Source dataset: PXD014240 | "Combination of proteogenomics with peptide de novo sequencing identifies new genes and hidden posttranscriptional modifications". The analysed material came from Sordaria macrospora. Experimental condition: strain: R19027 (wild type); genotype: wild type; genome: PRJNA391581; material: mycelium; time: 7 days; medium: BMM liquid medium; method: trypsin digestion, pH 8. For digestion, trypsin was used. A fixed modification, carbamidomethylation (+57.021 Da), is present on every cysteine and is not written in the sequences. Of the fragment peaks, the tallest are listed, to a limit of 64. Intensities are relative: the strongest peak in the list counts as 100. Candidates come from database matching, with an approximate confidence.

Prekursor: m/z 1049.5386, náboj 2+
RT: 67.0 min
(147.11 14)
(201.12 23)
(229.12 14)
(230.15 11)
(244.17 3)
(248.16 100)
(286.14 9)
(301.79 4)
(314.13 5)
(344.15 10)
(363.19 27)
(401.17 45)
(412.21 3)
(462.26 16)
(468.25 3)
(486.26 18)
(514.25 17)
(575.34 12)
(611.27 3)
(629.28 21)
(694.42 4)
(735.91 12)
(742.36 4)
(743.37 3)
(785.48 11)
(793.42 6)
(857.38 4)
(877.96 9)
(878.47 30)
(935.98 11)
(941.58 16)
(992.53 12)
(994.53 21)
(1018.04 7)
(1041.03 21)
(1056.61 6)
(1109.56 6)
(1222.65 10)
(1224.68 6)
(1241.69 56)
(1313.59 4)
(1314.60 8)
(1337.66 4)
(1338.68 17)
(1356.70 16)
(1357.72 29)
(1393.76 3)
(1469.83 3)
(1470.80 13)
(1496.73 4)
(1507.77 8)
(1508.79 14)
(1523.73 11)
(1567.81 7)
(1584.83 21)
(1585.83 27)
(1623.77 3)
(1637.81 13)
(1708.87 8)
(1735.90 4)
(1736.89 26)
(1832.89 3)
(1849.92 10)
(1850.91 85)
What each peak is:
* 147.11 = y1
* 201.12 = a2
* 229.12 = b2
* 230.15 = y2-H2O
* 248.16 = y2
* 286.14 = internal LDG
* 344.15 = b3
* 363.19 = y3
* 401.17 = b4
* 462.26 = y4
* 486.26 = a5
* 514.25 = b5
* 575.34 = y5
* 611.27 = b6-H2O
* 629.28 = b6
* 742.36 = b7
* 785.48 = y7
* 857.38 = b8
* 877.96 = y16(2+)
* 941.58 = y8
* 1041.03 = prec-NH3(2+)
* 1056.61 = y9
* 1241.69 = y11
* 1313.59 = b12
* 1356.70 = y12
* 1523.73 = b14
* 1567.81 = y14-NH3
* 1584.83 = y14
* 1585.83 = y14 iso1
* 1735.90 = b16
* 1832.89 = b17-H2O
* 1850.91 = b17
Best match: DLDGLDIDGQDRPILVDTK (prob. 0.99)
Theoretical neutral mass: 2097.0590 Da
Precursor mass error: +1.7 ppm
Bonds covered: 15 of 18
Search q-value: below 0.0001
Source protein: Amidohydrolase 3 domain-containing protein (SMACR_01410, A0A8S8ZXU6)
Species: Sordaria macrospora
Neutral mass: 2097.063 Da
Order taken from the database: D1-L2, G9-Q10, P13-I14